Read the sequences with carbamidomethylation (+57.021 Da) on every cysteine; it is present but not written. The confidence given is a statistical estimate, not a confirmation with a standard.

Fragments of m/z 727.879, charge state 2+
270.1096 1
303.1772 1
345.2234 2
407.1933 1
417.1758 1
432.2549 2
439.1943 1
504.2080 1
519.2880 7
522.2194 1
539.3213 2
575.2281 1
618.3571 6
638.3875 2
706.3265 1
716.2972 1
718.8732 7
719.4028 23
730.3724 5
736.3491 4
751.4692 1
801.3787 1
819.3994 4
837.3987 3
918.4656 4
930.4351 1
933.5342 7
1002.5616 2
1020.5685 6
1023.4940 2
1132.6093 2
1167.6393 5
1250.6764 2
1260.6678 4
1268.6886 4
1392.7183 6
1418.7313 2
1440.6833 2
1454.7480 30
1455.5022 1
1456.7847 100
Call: ADTFSK(+86.04)TVSSGLR [90%]
Mods: hydroxyisobutyrylation on K6
Elemental formula: C62H103N17O23
Bonds covered: 9 of 12
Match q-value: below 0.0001
Source protein: Kynurenine/alpha-aminoadipate aminotransferase, mitochondrial (Aadat, Q9WVM8)
Position in protein: 258-270
Protein's organism: Mus musculus
Neutral mass: 1453.743 Da
Residues whose order the peaks leave open: A1-D2, G11-R13
What each peak is: 270.1096 -> b3-H2O, 345.2234 -> y3, 417.1758 -> b4-H2O, 432.2549 -> y4, 504.2080 -> b5-H2O, 519.2880 -> y5, 522.2194 -> b5, 618.3571 -> y6, 718.8732 -> prec-H2O^2+, 719.4028 -> y7, 736.3491 -> b6, 837.3987 -> b7, 918.4656 -> b8-H2O, 933.5342 -> y8, 1002.5616 -> y9-H2O, 1020.5685 -> y9, 1023.4940 -> b9, 1167.6393 -> y10, 1250.6764 -> y11-H2O, 1268.6886 -> y11, 1454.7480 -> prec

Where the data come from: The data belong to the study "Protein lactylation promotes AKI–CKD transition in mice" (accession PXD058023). The specimen is from Mus musculus. Sample details: material: kidney. Proteins were digested with trypsin. Which instrument? timsTOF Pro. Processing: isotope clusters collapsed and converted to charge 1; other peaks left as measured.